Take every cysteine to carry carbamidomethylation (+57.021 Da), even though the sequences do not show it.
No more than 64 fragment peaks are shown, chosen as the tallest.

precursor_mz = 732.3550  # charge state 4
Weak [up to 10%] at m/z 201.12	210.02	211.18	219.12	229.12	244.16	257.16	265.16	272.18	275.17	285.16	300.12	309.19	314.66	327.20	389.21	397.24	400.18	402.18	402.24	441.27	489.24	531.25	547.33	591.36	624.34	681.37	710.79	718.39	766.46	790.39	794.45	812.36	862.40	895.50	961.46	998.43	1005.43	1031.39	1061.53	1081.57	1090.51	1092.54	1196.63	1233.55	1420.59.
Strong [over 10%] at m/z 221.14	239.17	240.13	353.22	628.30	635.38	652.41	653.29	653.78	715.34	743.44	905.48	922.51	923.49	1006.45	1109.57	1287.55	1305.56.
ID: Q(+0.98)RPIQGLEWIGNIDPSDSETHYNQK
Probability correct: 0.50
Alternative assignments: QRPIQ(+0.98)GLEWIGNIDPSDSETHYNQK (0.40)
The fragments leave the site open.
Observed mass: 2925.391 Da
Assignments (top candidate):
240.13: b4-NH3 2+
257.16: y2-H2O
275.17: y2
285.16: int. IGN
300.12: int. DPS
389.21: y3
400.18: int. GNID
624.34: b5
653.29: y11 2+
681.37: b6
710.79: y12 2+
790.39: y6
794.45: b7
895.50: a8
905.48: b8-H2O
923.49: b8
1006.45: y8
1081.57: a9
1092.54: b9-NH3
1109.57: b9
1287.55: y11-H2O
1305.56: y11
1420.59: y12

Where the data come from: This sample is of Mus musculus origin. Sample details: strain: C57BL/6J; material: testis; time: 8 weeks of age; extract: calmodulin immunoprecipitation eluate. The proteins were cleaved with trypsin. The mass spectrometer was Q Exactive HF. Processing: isotope clusters collapsed and converted to charge 1; other peaks left as measured.